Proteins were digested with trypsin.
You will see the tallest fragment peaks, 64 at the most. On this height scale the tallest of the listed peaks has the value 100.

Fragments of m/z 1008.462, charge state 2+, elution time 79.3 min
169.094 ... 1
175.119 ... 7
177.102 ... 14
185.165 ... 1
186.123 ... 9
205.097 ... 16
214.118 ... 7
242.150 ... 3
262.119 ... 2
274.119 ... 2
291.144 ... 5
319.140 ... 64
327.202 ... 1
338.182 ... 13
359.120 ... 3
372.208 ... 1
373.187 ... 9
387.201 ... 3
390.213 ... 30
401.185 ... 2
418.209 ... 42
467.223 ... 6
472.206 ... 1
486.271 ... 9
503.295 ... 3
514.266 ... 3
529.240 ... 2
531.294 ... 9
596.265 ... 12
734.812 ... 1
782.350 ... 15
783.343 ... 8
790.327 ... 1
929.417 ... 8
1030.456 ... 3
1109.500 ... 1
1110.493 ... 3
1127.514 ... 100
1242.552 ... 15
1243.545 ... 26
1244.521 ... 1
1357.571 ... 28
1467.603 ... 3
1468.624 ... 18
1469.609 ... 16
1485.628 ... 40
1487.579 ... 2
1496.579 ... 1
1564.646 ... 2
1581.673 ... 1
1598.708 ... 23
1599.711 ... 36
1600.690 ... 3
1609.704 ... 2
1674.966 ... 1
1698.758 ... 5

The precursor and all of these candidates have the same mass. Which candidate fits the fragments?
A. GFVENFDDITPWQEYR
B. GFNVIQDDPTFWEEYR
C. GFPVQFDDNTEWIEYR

B, GFNVIQDDPTFWEEYR.

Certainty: almost certain
Interpreted peaks:
- 175.12: y1
- 177.10: a2
- 186.12: NV-CO internal
- 205.10: b2
- 214.12: NV internal
- 242.15: IQ internal
- 262.12: FN internal
- 291.14: a3
- 319.14: b3
- 327.20: NVI internal
- 338.18: y2
- 359.12: QDD internal
- 390.21: a4
- 401.19: b4-NH3
- 418.21: b4
- 467.22: y3
- 472.21: IQDD internal
- 503.30: a5
- 514.27: b5-NH3
- 531.29: b5
- 596.27: y4
- 734.81: y11-NH3^2
- 782.35: y5
- 929.42: y6
- 1030.46: y7
- 1109.50: y8-H2O
- 1110.49: y8-NH3
- 1127.51: y8
- 1242.55: y9
- 1357.57: y10
- 1467.60: y11-H2O
- 1468.62: y11-NH3
- 1485.63: y11
- 1581.67: y12-NH3
- 1598.71: y12
- 1599.71: y12 isotope